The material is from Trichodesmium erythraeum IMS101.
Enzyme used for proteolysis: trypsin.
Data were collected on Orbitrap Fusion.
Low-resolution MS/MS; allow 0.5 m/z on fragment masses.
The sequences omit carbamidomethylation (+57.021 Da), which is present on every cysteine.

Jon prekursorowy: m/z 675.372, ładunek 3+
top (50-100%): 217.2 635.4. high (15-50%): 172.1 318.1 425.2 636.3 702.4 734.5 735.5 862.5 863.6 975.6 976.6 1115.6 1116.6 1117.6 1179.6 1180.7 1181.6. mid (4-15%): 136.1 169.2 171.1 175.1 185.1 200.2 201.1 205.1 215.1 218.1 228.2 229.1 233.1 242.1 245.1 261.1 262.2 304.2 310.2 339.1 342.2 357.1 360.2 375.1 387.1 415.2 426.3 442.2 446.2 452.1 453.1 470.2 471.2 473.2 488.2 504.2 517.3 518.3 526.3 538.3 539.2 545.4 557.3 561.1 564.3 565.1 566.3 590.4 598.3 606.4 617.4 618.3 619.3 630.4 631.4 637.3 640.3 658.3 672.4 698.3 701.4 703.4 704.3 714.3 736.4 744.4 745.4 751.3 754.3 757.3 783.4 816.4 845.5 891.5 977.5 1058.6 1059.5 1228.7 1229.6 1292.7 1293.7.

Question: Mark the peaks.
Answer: 175.1 (y1+) | 425.2 (y3+) | 538.3 (y4+) | 635.4 (y5+) | 734.5 (y6+) | 862.5 (y7+) | 975.6 (y8+) | 1179.6 (y10+) | 590.4 (y10++) | 1292.7 (y11+) | 245.1 (b2+) | 360.2 (b3+) | 617.4 (y5-H2O+) | 618.3 (y5-NH3+) | 342.2 (b3-H2O+) | 714.3 (b7-H2O+) | 217.2 (a2+) | 636.3 (y5+ isotope) | 735.5 (y6+ isotope) | 863.6 (y7+ isotope) | 976.6 (y8+ isotope) | 1293.7 (y11+ isotope)

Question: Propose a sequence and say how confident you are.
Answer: MLDGTTLLGM[Oxidation]LQVPLHLR
Confidence: near certain, 99%